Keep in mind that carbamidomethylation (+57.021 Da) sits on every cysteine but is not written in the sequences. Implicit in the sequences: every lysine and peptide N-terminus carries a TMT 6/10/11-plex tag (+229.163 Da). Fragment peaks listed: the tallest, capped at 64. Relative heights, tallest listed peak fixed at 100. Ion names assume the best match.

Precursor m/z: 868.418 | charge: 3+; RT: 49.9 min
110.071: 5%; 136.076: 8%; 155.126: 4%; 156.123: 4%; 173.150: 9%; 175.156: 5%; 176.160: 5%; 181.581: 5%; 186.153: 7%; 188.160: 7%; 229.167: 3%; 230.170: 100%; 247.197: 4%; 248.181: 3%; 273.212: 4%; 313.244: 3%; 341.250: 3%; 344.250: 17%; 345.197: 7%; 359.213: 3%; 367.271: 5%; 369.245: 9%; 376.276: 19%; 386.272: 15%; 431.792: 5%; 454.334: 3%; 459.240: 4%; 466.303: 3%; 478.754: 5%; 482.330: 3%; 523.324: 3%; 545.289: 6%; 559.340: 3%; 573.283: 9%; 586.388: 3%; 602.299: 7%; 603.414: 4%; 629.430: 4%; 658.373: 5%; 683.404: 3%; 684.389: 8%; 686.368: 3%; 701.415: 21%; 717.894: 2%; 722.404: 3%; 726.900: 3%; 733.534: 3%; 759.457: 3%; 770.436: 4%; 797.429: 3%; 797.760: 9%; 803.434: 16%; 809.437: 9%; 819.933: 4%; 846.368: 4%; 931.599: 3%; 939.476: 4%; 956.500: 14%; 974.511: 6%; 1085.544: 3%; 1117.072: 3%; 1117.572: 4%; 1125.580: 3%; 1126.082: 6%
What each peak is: 376.28 y1 +K; 733.53 y2 +K; 367.27 y2++; 431.79 y3++ +E; 386.27 b1 +R; 586.39 b3 +IS; 701.42 b4 +D; 931.60 y4-H3PO4; 466.30 y4-H3PO4++; 523.32 y5-H3PO4++; 482.33 b2-NH3; 683.40 b4-H2O; 684.39 b4-NH3; 770.44 b5-H3PO4; 956.50 b7-H3PO4; 478.75 b7-H3PO4++; 1085.54 b8-H3PO4; 136.08 imm Y; 230.17 tag ion
Peptide matches:
1. RISDS(+79.97)ADEYNNS(+79.97)EKK: 95%
Mods: phosphorylation on S5 and phosphorylation on S12
Calculated monoisotopic mass: 2602.2286 Da
Intensity explained: 49%
Backbone bonds with an ion: 6 of 14
Protein match: Nuclear polyadenylated RNA-binding protein NAB2, putative (PF3D7_0623100, C6KT67)
Location: 258-272
Taxon: Plasmodium falciparum
Stretches of unproven order: I2-S3, S5-S12

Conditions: In terms of species, the sample is from Plasmodium falciparum 3D7. Sample conditions: strain: 3D7 DiCre PP7-HA:loxP; material: schizonts (saponin-lysed parasite pellet); medium: RPMI 1640 with Albumax II in human erythrocytes; extract: SMOAC phosphopeptide enrichment, basic reversed-phase fractionation; tmt channels: vehicle (DMSO) vs rapamycin-induced PP7 disruption, 5 each; fraction: fraction 4. The proteins underwent trypsin digestion. Acquired on Orbitrap Eclipse with HCD.